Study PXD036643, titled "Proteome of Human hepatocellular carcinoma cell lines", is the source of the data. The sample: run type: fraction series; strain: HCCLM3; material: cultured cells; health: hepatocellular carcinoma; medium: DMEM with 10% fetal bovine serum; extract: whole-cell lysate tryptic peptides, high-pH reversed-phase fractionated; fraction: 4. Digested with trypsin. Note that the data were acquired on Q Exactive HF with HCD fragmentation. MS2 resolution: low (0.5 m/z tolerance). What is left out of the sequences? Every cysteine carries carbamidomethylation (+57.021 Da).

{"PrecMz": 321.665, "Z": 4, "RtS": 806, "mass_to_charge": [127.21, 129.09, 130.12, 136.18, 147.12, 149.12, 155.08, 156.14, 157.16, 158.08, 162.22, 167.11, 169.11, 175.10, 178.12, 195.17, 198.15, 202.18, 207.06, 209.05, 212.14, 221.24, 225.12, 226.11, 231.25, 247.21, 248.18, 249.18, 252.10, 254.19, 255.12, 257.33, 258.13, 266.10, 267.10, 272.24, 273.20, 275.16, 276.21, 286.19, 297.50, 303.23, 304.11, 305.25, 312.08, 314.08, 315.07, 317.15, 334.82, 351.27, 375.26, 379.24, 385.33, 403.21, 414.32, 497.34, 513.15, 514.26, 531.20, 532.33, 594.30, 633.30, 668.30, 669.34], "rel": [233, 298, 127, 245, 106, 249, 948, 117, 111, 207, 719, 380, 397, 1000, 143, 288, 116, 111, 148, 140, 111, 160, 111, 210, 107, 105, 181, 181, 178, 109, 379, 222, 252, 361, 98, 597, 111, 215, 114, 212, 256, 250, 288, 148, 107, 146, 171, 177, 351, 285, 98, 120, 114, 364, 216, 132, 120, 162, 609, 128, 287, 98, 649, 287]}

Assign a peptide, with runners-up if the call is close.
1. PGPVAGHHQMPR	99%

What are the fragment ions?
155.08: b2
158.08: y1-NH3
175.10: y1
252.10: b3
254.19: y2-H2O
255.12: y2-NH3
266.10: y4++
272.24: y2
334.82: y5++
351.27: b4
403.21: y3
514.26: y4-NH3
531.20: y4
532.33: y4 isotope
668.30: y5
669.34: y5 isotope

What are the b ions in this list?
b2, b3 and b4.